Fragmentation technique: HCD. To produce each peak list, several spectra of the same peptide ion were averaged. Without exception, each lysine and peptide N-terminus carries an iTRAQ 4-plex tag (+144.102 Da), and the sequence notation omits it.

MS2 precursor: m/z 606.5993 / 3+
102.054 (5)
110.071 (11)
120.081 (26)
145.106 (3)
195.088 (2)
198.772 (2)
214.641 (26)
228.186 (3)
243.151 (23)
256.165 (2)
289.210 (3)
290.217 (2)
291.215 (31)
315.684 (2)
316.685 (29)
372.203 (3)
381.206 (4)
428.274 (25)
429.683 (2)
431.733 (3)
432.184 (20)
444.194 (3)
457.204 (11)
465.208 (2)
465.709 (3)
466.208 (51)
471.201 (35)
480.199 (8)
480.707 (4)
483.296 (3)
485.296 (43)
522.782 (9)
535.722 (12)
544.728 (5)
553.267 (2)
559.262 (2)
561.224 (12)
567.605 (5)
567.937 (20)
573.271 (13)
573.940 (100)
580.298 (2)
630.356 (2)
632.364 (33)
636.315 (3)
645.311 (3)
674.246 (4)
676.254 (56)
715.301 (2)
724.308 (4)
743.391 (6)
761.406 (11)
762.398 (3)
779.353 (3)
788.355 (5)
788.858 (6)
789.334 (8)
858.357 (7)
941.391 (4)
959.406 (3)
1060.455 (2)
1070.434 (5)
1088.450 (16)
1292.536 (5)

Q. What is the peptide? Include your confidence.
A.
1. GDDEDIS[+79.9663]TEFGHK	0.98

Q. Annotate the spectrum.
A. immonium E 102.054 | immonium H 110.071 | immonium F 120.081 | intact tag 145.106 | internal-GH 195.088 | y(2)++ 214.641 | y(3)++ 243.151 | y(1) 291.215 | y(4)++ 316.685 | y(5)-H2O++ 372.203 | y(5)++ 381.206 | y(2) 428.274 | y(6)++ 431.733 | b(3) 432.184 | internal-EFGH 471.201 | y(3) 485.296 | y(8)-H3PO4++ 522.782 | b(4) 561.224 | precursor-H3PO4+++ 573.940 | y(9)-H3PO4++ 580.298 | y(4) 632.364 | b(5) 676.254 | b(12)-H3PO4++ 715.301 | y(5)-H2O 743.391 | y(5) 761.406 | y(5) isotope 762.398 | b(6) 789.334 | b(7)-H3PO4 858.357 | b(8)-H3PO4 959.406 | b(9)-H3PO4 1088.450 | b(11)-H3PO4 1292.536

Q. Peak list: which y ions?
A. y1, y2, y3, y4, y5 and y6.

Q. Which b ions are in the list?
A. b3, b4, b5 and b6.

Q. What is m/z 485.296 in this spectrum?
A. The m/z 485.296 peak is y(3), meaning the last 3 residues (GHK), charge 1+.